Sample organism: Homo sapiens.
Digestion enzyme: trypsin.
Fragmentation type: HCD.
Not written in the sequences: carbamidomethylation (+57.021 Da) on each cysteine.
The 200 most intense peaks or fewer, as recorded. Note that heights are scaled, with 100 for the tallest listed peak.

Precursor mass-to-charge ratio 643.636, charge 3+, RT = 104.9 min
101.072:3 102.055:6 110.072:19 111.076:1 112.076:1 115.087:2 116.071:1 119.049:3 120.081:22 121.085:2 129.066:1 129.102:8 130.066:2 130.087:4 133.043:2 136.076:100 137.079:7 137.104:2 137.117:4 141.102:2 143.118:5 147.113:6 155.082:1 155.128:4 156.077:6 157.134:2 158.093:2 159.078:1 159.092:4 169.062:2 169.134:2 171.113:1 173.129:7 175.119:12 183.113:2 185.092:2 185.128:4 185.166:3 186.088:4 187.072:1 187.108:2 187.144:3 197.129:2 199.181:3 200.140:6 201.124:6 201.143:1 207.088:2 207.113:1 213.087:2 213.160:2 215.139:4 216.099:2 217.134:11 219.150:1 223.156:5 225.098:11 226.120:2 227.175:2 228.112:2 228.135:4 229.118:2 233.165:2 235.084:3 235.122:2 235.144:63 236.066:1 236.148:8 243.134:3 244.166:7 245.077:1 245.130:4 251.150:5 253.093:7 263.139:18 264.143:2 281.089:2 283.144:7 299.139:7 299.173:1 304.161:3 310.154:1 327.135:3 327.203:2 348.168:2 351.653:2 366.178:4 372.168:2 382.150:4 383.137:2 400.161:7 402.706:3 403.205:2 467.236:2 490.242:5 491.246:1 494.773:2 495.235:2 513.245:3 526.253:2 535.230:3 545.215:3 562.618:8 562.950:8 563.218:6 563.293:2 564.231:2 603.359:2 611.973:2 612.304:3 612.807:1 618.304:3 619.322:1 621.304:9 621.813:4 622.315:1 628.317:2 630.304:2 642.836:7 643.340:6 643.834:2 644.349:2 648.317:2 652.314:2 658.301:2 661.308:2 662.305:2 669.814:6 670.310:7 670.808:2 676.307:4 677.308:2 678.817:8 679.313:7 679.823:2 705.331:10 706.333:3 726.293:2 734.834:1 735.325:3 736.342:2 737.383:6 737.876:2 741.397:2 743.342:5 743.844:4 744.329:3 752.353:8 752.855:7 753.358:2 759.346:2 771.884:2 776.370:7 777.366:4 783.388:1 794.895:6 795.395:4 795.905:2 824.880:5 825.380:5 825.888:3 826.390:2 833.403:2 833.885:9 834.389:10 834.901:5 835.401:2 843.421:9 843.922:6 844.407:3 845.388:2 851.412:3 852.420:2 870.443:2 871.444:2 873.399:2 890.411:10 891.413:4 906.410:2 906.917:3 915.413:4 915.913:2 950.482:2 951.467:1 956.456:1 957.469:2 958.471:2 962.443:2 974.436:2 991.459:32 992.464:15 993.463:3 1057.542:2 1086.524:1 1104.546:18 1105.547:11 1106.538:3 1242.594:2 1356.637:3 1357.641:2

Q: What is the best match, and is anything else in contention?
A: VYYFN[Deamidated]HITNASQWER (confident)

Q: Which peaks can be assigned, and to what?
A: Y immonium 136.08, a2 235.14, y8 991.46, F immonium 120.08, H immonium 110.07, b2 263.14, y9 1104.55, y8 isotope 992.46, y1 175.12, internal N[Deamidated]H-CO 225.10, y9 isotope 1105.55, y13^2 isotope 834.39, y5 705.33, y7 890.41, y13^2 833.89, y10^2 621.30, y11^2 678.82, y12^2 752.35, a2 isotope 236.15, y11^2 isotope 679.31, Y immonium isotope 137.08, y6 776.37, internal N[Deamidated]H 253.09, internal YY-CO 299.14, y12^2 isotope 752.86, internal FN[Deamidated]H 400.16, y11-NH3^2 670.31, E immonium 102.06, y11-H2O^2 669.81, y13-H2O^2 isotope 825.38, y13-H2O^2 824.88, internal HI 251.15, y3 490.24, y12-H2O^2 743.34, internal HI-CO 223.16, internal IT 215.14, b2-H2O 245.13, internal NA 186.09, y14^2 915.41, y12-H2O^2 isotope 743.84, W immonium 159.09, y7 isotope 891.41, internal N[Deamidated]HI 366.18, y4 618.30, Q immonium 101.07, y8 2nd isotope 993.46, y5 isotope 706.33, y13-H2O^2 2nd isotope 825.89, y11 1356.64, internal FN[Deamidated]HI 513.25, y14-H2O^2 isotope 906.92, y2 304.16, y10-H2O^2 612.30, internal YY 327.14, internal IT-CO 187.14, y11 isotope 1357.64, internal IT-H2O 197.13, y8-NH3 974.44, y1-NH3 158.09, b2 isotope 264.14, y14-H2O^2 906.41, y14^2 isotope 915.91, internal TN 216.10, y13-H2O^2 3rd isotope 826.39, y11-NH3^2 isotope 670.81, F immonium isotope 121.09, y12^2 2nd isotope 753.36, y6-NH3 759.35, y9-H2O 1086.52, y3 isotope 491.25, internal AS 159.08, y10-H2O^2 isotope 612.81, H immonium isotope 111.08